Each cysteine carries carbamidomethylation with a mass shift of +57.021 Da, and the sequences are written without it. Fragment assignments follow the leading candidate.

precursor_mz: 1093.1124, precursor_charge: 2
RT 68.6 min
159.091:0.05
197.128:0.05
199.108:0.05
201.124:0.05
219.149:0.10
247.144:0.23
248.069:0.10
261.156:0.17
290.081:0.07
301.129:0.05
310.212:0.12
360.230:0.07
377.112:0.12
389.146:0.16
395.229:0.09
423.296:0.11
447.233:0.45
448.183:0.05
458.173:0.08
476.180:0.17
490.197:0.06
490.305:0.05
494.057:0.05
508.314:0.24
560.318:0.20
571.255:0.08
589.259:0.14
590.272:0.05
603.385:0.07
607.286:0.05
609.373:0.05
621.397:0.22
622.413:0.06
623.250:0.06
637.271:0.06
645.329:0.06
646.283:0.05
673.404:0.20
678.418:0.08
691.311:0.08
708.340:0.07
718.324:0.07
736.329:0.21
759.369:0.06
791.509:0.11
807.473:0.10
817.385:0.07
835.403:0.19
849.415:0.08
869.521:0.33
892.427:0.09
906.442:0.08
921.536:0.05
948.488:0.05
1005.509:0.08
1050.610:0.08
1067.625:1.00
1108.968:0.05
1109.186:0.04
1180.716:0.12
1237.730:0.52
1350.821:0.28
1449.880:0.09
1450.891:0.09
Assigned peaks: [(261.156, "y(2) +NK"), (447.233, "y(3) +W"), (560.318, "y(4) +I"), (673.404, "y(5) +L"), (869.521, "y(7) +PV"), (1067.625, "y(9) +PT"), (1180.716, "y(10) +I"), (1237.730, "y(11) +G"), (1350.821, "y(12) +I"), (1449.880, "y(13) +V"), (247.144, "b(2) +VF"), (360.230, "b(3) +L"), (607.286, "b(5) +SC"), (736.329, "b(6) +E"), (835.403, "b(7) +V"), (948.488, "b(8) +I"), (1005.509, "b(9) +G"), (1050.610, "y(9)-NH3"), (718.324, "b(6)-H2O"), (817.385, "b(7)-H2O"), (219.149, "a(2)"), (708.340, "a(6)"), (197.128, "internal PV"), (199.108, "internal PT"), (201.124, "internal LS"), (248.069, "internal SC"), (290.081, "internal CE"), (301.129, "internal WN"), (310.212, "internal PVL"), (377.112, "internal SCE"), (389.146, "internal CEV"), (395.229, "internal PTPV"), (423.296, "internal PVLI"), (476.180, "internal SCEV"), (490.197, "internal LSCE"), (508.314, "internal PTPVL"), (609.373, "internal PVLIW"), (621.397, "internal PTPVLI"), (159.091, "imm. W"), (1450.891, "y(13) 13C")]
Best hit: VFLSCEVIGIPTPVLIWNK
Reliability: secure, 99%
Alternative assignments: none found
PTMs: only the fixed ones | Elemental formula: C104H165N23O26S | Backbone bonds with an ion: 13 of 18 | Protein match: Insulin-like growth factor-binding protein 7 (Igfbp7, Q61581) | Taxon: Mus musculus | Order not fixed by the main ion series: V1-F2, S4-C5, P11-T12, P13-V14, N18-K19

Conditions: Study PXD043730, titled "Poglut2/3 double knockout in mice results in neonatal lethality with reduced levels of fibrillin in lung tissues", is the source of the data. Origin (species): Mus musculus. The protein sample was treated with trypsin for digestion. Instrument and fragmentation method: Q Exactive, HCD.